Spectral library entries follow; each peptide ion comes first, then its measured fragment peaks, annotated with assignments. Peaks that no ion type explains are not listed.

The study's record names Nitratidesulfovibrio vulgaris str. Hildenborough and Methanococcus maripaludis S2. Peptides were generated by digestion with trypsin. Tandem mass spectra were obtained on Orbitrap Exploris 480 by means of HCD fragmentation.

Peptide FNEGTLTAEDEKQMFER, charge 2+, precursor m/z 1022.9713
<pre>
	(120.081 279) = F immonium
	(175.119 218) = y1
	(244.093 105) = internal NE
	(245.093 98) = b2-17
	(262.119 381) = b2
	(304.163 101) = y2
	(391.161 180) = b3
	(451.231 197) = y3
	(531.221 170) = b5-18
	(532.208 121) = b5-17
	(549.232 138) = b5
	(582.271 262) = y4
	(644.306 112) = b6-18
	(645.295 126) = b6-17
	(692.317 142) = y11(2+)
	(710.330 305) = y5
	(748.857 144) = y12(2+)
	(799.379 173) = y13(2+)
	(827.893 316) = y14(2+)
	(838.427 249) = y6
	(892.417 280) = y15(2+)
	(892.916 356) = y15(2+) isotope
	(949.439 148) = y16(2+)
	(949.937 198) = y16(2+) isotope
	(967.468 374) = y7
	(1013.972 302) = prec-18(2+)
	(1014.466 582) = prec-17(2+)
	(1082.498 407) = y8
	(1211.542 539) = y9
	(1282.577 850) = y10
	(1383.627 999) = y11
	(1496.708 359) = y12
	(1654.778 127) = y14
</pre>
Est. probability: 99%

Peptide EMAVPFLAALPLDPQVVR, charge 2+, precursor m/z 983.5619
<pre>
	(120.081 586) = F immonium
	(157.135 99) = internal LA-28
	(175.120 127) = y1
	(185.130 114) = internal LA
	(245.130 117) = internal PF
	(261.092 102) = b2
	(314.118 132) = b3-18
	(332.128 370) = b3
	(358.215 141) = internal PFL
	(429.250 143) = internal PFLA
	(500.289 216) = internal PFLAA
	(598.371 820) = y5
	(923.535 999) = y8
	(930.484 99) = b9
	(1036.616 233) = y9
	(1107.667 247) = y10
	(1178.685 312) = y11
	(1291.785 112) = y12
	(1535.906 505) = y14
</pre>
Est. probability: 90%

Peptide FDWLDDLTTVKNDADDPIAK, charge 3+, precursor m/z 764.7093
<pre>
	(120.081 861) = F immonium
	(129.103 688) = y1-18
	(147.113 151) = y1
	(157.135 113) = internal IA-28
	(159.092 999) = W immonium
	(185.129 137) = internal IA
	(218.151 190) = y2
	(235.109 231) = a2
	(263.103 220) = b2
	(428.289 584) = y4
	(449.185 185) = b3
	(694.361 138) = y13(2+)
	(808.412 131) = y15(2+)
	(865.930 516) = y16(2+)
	(922.473 379) = y17(2+)
	(958.458 206) = y9
	(1015.516 218) = y18(2+)
	(1073.029 125) = y19(2+)
	(1086.550 194) = y10
</pre>
Est. probability: 99%

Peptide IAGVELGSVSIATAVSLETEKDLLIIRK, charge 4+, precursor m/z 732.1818
<pre>
	(129.103 298) = y1-18
	(157.134 302) = a2
	(173.129 157) = internal SI-28
	(185.129 409) = b2
	(201.124 405) = internal SI
	(229.119 118) = internal VE
	(242.150 263) = b3
	(286.141 263) = internal GVE
	(313.224 233) = y5-17(2+)
	(357.176 126) = internal AGVE
	(470.261 188) = b5
	(529.385 139) = y4
	(709.391 165) = b8-18
	(735.948 192) = y12(2+)
	(755.552 130) = y6
	(779.467 569) = y13(2+)
	(828.999 601) = y14(2+)
	(864.520 525) = y15(2+)
	(895.488 352) = b10-18
	(913.506 152) = b10
	(915.043 900) = y16(2+)
	(941.561 197) = y17-18(2+)
	(950.564 999) = y17(2+)
	(1007.109 269) = y18(2+)
	(1041.629 137) = y19-18(2+)
	(1042.122 193) = y19-17(2+)
	(1050.624 583) = y19(2+)
	(1172.185 269) = y22(2+)
	(1228.753 170) = y10
</pre>
Est. probability: 99%